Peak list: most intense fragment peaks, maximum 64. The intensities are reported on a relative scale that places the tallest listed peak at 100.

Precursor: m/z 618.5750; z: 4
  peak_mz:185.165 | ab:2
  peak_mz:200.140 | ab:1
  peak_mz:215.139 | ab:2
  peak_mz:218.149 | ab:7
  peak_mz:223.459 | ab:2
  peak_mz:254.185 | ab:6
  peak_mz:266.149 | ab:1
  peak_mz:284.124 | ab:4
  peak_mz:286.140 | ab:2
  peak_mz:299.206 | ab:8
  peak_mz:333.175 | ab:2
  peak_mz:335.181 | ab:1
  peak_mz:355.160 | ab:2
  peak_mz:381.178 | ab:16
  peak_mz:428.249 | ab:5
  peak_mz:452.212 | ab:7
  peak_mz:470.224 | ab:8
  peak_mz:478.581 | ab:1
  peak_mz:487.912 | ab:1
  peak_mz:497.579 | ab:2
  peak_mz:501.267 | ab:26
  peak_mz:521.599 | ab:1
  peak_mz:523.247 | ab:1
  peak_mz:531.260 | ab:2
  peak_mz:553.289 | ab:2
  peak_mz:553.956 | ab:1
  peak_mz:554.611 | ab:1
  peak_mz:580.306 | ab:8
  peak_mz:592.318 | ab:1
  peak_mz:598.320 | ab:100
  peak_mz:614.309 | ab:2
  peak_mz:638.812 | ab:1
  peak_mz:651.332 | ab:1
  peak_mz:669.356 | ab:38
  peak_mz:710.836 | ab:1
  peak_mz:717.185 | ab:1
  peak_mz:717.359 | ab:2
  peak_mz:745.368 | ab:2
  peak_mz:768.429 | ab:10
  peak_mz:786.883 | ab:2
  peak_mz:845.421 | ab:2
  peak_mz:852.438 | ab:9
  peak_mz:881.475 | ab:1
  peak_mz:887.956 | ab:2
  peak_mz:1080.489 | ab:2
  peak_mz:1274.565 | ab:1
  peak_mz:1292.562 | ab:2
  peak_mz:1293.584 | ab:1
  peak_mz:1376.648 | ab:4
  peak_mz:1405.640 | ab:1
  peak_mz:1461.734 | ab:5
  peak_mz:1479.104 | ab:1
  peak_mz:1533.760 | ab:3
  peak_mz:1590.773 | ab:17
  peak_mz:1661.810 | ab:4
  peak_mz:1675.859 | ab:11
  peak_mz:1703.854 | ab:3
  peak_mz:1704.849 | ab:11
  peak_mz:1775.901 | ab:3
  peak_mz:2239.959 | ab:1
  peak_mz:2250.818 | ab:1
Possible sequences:
1. [Carbamidomethyl]-LKEGEVDDHKGPVELVAPPADAK - 0.70
Observed mass: 2470.271 Da
Peaks accounted for: 200.140 (y2-H2O) | 218.149 (y2) | 266.149 (internal APP) | 284.124 (internal PAD) | 286.140 (internal GEV) | 299.206 (b2) | 333.175 (y3) | 335.181 (y7 2+) | 355.160 (internal PADA) | 381.178 (internal PPAD) | 428.249 (b3) | 452.212 (internal PPADA) | 487.912 (b13 3+) | 501.267 (y5) | 580.306 (y6-H2O) | 598.320 (y6) | 614.309 (b5) | 669.356 (y7) | 768.429 (y8) | 786.883 (b14-H2O 2+) | 852.438 (b15 2+) | 1080.489 (b9) | 1461.734 (b13) | 1590.773 (b14) | 1675.859 (a15) | 1703.854 (b15)

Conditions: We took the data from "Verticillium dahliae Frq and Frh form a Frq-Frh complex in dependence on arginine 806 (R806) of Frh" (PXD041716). The sample analysed here came from Verticillium dahliae JR2. Recorded for this sample: strain: JR2; material: mycelium; medium: simulated xylem medium; time: 2 days; extract: GFP pull-down eluate. The protein sample was treated with trypsin for digestion. Instrument: Q Exactive HF. Fragment m/z values are singly charged equivalents where a charge could be assigned, and as recorded otherwise.